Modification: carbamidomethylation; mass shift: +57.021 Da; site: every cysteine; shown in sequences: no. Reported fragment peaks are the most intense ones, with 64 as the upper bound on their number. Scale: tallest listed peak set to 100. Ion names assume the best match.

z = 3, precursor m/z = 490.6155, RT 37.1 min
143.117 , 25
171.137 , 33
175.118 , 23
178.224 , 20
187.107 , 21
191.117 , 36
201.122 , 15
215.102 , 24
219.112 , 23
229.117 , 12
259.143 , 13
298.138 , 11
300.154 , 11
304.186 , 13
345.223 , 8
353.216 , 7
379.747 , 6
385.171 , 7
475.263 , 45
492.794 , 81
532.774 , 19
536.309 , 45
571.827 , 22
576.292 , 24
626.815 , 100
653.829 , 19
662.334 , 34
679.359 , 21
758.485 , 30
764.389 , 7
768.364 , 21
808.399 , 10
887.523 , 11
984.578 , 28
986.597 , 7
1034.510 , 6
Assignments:
492.794	y9^2
536.309	y10^2
758.485	y7
984.578	y9
215.102	b2
175.118	y1
571.827	y11^2
187.107	a2
887.523	y8
300.154	internal DLA
298.138	internal PEA
385.171	internal ASPE
379.747	y7^2
What it could be:
1) VDLASPEAASILKR (99%)
PTMs: none; Calculated monoisotopic mass: 1468.8249 Da; Cleavages seen: 7 of 13; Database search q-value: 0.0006; Order not fixed by the main ion series: V1-D2, A8-K13

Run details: Proteins were subjected to digestion with trypsin. Fragmentation was carried out by HCD, with Orbitrap Fusion Lumos as the instrument.